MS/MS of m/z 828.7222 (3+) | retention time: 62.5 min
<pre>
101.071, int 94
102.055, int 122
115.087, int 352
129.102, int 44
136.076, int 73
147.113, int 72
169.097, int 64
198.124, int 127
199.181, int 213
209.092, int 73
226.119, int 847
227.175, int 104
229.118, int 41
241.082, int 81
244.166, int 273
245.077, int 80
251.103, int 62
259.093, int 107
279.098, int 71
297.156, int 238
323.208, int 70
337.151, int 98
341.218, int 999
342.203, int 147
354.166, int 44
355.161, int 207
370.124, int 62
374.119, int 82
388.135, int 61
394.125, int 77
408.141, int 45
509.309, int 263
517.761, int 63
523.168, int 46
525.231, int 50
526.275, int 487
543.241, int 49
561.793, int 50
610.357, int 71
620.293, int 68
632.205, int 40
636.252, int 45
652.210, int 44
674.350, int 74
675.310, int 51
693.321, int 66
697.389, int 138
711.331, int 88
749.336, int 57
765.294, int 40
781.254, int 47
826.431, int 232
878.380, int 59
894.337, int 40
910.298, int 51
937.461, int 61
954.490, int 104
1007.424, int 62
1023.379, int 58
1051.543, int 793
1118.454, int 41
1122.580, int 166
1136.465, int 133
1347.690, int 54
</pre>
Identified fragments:
147.113 → y1
244.166 → y2
341.218 → y3
509.309 → y5
610.357 → y6
697.389 → y7
826.431 → y8
954.490 → y9
1051.543 → y10
526.275 → y10++
1122.580 → y11
561.793 → y11++
1347.690 → y13
674.350 → y13++
227.175 → b2
342.203 → b3
620.293 → b5
749.336 → b6
878.380 → b7
1007.424 → b8
1136.465 → b9
129.102 → y1-H2O
323.208 → y3-H2O
937.461 → y9-NH3
517.761 → y10-NH3++
1118.454 → b9-H2O
199.181 → a2
169.097 → internal AP
198.124 → internal PQ-CO
226.119 → internal PQ
229.118 → internal LD
241.082 → internal EE-H2O
245.077 → internal DE
251.103 → internal DY-CO
259.093 → internal EE
279.098 → internal DY
297.156 → internal PQA
337.151 → internal EPQ-H2O
355.161 → internal EPQ
370.124 → internal EEE-H2O
374.119 → internal DEE
388.135 → internal EEE
394.125 → internal DYD
408.141 → internal YDE
523.168 → internal DYDE
543.241 → internal PQEST
101.071 → Q immonium
102.055 → E immonium
136.076 → Y immonium
Assignment: LLDYDEEEEPQAPQESTPAPPK picked at isotope +1
Reliability: probable
Calculated mass: 2482.1387 Da
Explained intensity: 87%
Bonds covered: 17 of 21
Protein match: ATP-dependent RNA helicase DDX39A (DDX39A, O00148)
Protein positions: 10-31
Taxon: Homo sapiens
Order not shown by the fragments: Y4-D5, P10-Q11, P18-A19

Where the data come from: The specimen is from Homo sapiens. Ion dissociation was performed by HCD.